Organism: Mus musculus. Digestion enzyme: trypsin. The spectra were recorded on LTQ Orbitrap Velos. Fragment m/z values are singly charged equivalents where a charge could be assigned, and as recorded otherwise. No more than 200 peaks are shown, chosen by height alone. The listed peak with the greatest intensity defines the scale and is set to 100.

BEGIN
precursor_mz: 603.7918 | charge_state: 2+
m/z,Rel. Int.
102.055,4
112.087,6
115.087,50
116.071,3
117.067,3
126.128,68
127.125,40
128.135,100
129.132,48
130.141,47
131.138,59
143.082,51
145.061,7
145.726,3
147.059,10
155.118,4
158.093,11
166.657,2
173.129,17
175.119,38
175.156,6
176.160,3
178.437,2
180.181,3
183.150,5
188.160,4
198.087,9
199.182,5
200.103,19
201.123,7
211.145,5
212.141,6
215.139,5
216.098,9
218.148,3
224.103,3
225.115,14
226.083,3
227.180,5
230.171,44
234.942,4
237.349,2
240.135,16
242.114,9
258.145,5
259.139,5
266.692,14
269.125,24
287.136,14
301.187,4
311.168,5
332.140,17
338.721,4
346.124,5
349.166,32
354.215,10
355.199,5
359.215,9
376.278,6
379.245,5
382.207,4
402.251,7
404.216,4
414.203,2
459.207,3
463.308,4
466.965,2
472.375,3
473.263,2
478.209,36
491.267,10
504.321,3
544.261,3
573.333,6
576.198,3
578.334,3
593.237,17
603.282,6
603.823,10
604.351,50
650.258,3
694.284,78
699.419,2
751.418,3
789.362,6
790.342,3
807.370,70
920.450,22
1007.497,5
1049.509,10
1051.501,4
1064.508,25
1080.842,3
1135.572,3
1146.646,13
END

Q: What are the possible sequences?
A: AAGSLLTDEC(pam)R
Match probability: 99%

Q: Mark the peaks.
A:
* 102.055 = imm. E
* 112.087 = imm. R-NH3
* 115.087 = a2
* 117.067 = int. GS-CO
* 126.128 = reporter ion
* 127.125 = reporter ion
* 128.135 = reporter ion
* 129.132 = reporter ion
* 130.141 = reporter ion
* 131.138 = reporter ion
* 143.082 = b2
* 145.061 = int. GS
* 158.093 = y1-NH3
* 173.129 = int. SL-CO
* 175.119 = y1
* 198.087 = int. AGS-H2O
* 200.103 = b3
* 201.123 = int. SL
* 215.139 = int. LT
* 216.098 = int. AGS
* 240.135 = int. GSL-H2O
* 258.145 = int. GSL
* 259.139 = a4
* 269.125 = b4-H2O
* 287.136 = b4
* 332.140 = y2-NH3
* 346.124 = int. TDE
* 349.166 = y2
* 382.207 = b5-H2O
* 459.207 = int. LTDE
* 478.209 = y3
* 593.237 = y4
* 694.284 = y5
* 789.362 = y6-H2O
* 790.342 = y6-NH3
* 807.370 = y6
* 920.450 = y7
* 1064.508 = y9

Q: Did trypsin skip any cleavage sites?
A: No.

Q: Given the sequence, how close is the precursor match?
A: We calculate m/z 603.7928, so the error is -1.6 ppm.